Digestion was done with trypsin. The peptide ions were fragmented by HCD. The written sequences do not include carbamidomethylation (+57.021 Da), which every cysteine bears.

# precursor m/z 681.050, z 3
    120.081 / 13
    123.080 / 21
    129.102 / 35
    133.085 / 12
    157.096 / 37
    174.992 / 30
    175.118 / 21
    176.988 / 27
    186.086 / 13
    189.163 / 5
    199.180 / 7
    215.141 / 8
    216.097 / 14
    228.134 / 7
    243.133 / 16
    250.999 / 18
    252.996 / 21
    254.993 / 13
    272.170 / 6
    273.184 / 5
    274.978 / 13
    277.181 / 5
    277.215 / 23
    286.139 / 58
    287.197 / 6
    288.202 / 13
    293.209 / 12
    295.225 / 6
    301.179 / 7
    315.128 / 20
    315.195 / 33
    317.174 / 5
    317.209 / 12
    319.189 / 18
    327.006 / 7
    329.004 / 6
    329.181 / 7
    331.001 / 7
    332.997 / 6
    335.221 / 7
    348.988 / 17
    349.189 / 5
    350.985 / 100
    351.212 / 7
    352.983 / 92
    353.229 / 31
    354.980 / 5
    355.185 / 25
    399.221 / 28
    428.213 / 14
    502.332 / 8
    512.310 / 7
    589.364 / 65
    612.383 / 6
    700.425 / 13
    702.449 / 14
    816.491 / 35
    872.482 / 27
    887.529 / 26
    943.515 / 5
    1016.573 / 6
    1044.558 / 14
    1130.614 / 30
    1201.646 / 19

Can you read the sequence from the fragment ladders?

Neutral precursor mass: 2040.128 Da, from m/z 681.050 at charge 3+.

y series, C-terminal residue first, counted from water plus a proton (19.018):
y1 175.118: +156.100 = R
y2 288.202: +113.084 = L/I
y4 502.332: +214.130 = a gap that may be L/I + T (this step gives no order)
y5 589.364: +87.032 = S
y6 702.449: +113.085 = L/I
y7 816.491: +114.042 = N
y8 887.529: +71.038 = A
y9 1016.573: +129.044 = E
y10 1130.614: +114.041 = N
y11 1201.646: +71.032 = A
From the final y ion to the whole peptide (MH+): 839.49 = a gap of unknown composition

We read the b series from the N-terminus, starting from a proton (1.007):
b? 157.096: +156.089 = a gap that may be R, or G + V (this step gives no order)
b? 286.139: +129.043 = E
b? 399.221: +113.082 = L/I
b? 512.310: +113.089 = L/I

Given the precursor mass, the b ion at 512.310 and the y ion at 1201.646 break bonds that are 328.19 apart: a gap of unknown composition

That gives [gap 156.089]ELL[gap 328.19]ANEANLS[gap 214.130]LR; these steps do not settle the rest. Read L as L or I.

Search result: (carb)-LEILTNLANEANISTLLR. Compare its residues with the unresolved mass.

156.089 = (carb)-L (calculated 156.090)
328.19 = TNL (calculated 328.175)
214.130 = TL (calculated 214.132)
Its calculated mass is 2040.122 Da, and the precursor gives 2040.128.

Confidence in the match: fairly high
Matched peaks: 175.118: y1+, 288.202: y2+, 502.332: y4+, 589.364: y5+, 702.449: y6+, 816.491: y7+, 887.529: y8+, 1016.573: y9+, 1130.614: y10+, 1201.646: y11+, 157.096: b1+, 286.139: b2+, 399.221: b3+, 512.310: b4+, 129.102: a1+, 315.128: int. ANE, 329.181: int. LTN, 428.213: int. LANE